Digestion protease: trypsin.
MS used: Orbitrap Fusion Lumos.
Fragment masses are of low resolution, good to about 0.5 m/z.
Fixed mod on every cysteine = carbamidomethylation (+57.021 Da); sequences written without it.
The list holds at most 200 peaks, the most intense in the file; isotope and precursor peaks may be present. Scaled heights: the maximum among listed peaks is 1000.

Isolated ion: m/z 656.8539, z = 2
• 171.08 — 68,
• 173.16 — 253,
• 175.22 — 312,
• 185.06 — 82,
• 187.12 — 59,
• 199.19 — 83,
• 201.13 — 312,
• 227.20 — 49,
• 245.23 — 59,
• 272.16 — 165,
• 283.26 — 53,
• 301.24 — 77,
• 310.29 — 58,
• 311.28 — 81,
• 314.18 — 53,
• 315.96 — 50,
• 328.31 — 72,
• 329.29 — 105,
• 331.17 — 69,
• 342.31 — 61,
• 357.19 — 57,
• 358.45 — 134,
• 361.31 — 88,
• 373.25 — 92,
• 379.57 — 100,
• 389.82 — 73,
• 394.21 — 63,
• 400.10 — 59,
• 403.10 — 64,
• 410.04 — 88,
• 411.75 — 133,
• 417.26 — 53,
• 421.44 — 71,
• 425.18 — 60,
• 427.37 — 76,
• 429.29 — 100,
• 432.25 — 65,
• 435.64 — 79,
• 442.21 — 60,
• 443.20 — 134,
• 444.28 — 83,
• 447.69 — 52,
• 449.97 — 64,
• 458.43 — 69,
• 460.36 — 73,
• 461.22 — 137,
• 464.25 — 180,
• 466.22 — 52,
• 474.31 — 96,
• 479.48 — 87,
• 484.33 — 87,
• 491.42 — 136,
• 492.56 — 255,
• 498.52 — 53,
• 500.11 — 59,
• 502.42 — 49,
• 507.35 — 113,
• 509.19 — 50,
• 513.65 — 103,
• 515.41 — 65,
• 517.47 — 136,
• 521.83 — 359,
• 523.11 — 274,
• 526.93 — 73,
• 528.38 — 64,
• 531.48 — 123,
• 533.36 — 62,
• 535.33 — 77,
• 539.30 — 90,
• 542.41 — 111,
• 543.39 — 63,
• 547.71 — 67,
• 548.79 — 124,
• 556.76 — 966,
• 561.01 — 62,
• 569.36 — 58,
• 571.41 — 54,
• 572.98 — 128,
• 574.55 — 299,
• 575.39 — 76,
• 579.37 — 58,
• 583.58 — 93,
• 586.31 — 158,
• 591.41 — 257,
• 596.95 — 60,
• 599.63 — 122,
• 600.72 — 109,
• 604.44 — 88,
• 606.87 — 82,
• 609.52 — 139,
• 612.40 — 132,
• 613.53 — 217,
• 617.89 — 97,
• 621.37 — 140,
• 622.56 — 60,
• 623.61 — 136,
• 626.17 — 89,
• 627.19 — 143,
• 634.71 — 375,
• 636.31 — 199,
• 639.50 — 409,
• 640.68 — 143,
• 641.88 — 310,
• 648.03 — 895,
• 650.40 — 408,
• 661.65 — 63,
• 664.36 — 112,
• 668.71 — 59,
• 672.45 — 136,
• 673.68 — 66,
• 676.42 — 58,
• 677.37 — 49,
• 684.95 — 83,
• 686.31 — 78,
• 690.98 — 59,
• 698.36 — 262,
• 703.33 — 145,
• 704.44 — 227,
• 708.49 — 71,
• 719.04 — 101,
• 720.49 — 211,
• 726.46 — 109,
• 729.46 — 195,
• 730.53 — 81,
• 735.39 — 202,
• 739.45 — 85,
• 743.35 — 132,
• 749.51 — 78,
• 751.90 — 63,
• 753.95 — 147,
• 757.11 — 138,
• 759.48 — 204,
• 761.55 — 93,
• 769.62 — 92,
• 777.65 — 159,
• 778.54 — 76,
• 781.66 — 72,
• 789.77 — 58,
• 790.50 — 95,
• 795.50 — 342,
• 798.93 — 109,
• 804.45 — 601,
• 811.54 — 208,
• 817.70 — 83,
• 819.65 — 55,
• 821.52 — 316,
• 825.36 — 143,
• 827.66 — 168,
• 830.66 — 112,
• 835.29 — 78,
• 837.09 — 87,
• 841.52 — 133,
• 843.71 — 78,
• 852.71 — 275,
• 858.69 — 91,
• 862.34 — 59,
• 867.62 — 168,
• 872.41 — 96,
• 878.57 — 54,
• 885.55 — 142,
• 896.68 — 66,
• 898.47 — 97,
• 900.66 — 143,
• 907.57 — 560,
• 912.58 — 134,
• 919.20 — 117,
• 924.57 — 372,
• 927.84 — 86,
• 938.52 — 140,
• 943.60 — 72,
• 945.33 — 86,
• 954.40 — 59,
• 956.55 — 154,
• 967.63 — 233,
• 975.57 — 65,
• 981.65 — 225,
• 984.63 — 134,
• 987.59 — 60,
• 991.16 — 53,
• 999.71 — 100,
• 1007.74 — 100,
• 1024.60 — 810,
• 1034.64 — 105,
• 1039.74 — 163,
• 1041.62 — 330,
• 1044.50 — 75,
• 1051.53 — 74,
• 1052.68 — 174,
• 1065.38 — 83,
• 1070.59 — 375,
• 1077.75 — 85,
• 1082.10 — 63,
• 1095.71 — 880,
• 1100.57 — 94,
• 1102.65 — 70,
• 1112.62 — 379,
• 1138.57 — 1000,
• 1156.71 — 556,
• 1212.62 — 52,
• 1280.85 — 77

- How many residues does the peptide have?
  Its length is 11 residues.

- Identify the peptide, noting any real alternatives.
  1. SLAGYTEIFRR (prob. 0.99)

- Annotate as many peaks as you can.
  175.22,y(1)
331.17,y(2)
591.41,y(4)
720.49,y(5)
821.52,y(6)
984.63,y(7)
1041.62,y(8)
1112.62,y(9)
556.76,y(9)²⁺
613.53,y(10)²⁺
201.13,b(2)
272.16,b(3)
329.29,b(4)
1138.57,b(10)
460.36,y(3)-H2O
311.28,b(4)-H2O
474.31,b(5)-H2O
173.16,a(2)
301.24,a(4)
648.03,prec-H2O²⁺

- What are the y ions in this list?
  y1, y2, y4, y5, y6, y7, y8, y9 and y10.

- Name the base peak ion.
  The signal at m/z 1138.57 is annotated b(10): the first 10 residues (SLAGYTEIFR), charge 1+.

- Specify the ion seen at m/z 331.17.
  That's y(2) at m/z 331.17, in other words the last 2 residues (RR), charge 1+.